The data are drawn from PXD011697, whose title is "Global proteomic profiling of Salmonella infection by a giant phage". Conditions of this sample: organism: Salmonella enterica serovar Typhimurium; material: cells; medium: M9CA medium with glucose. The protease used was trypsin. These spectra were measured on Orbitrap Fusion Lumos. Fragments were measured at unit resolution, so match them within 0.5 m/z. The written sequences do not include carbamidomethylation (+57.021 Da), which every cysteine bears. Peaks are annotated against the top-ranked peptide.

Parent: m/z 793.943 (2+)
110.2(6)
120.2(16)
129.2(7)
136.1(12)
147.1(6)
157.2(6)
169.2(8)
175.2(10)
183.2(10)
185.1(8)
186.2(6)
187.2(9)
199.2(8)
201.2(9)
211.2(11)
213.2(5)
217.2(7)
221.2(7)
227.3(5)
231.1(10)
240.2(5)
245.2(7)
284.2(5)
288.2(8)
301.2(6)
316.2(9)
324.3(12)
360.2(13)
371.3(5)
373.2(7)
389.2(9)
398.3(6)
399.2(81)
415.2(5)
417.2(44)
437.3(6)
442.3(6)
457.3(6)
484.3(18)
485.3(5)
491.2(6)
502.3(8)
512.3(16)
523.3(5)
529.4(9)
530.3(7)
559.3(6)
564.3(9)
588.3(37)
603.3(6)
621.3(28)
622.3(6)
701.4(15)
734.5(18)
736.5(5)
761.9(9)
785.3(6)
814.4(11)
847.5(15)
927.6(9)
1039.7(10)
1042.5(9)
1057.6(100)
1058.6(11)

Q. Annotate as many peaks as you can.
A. F immonium (120.2); y1-H2O (129.2); y1 (147.1); b2 (169.2); a3 (288.2); b3 (316.2); a4 (389.2); b4-H2O (399.2); b4 (417.2); a5 (502.3); b5-H2O (512.3); y11(2+) (529.4); b5 (530.3); y6 (564.3); y7-H2O (603.3); y7 (621.3); y7 iso1 (622.3); y8 (734.5); y9 (847.5); y11-H2O (1039.7); y11 (1057.6); y11 iso1 (1058.6)

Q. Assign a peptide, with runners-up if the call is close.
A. [Gln->pyro-Glu]-QGFTIPLLIGGATTSK
Confidence in the match: 99%

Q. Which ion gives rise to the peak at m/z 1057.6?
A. Ion: y11. m/z: 1057.6. Corresponds to the last 11 residues (PLLIGGATTSK), charge 1+.

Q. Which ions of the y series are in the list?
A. y1, y6, y7, y8, y9 and y11.

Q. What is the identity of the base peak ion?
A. You are looking at y11 at m/z 1057.6, which corresponds to the last 11 residues (PLLIGGATTSK), charge 1+.

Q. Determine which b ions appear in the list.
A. b2, b3, b4 and b5.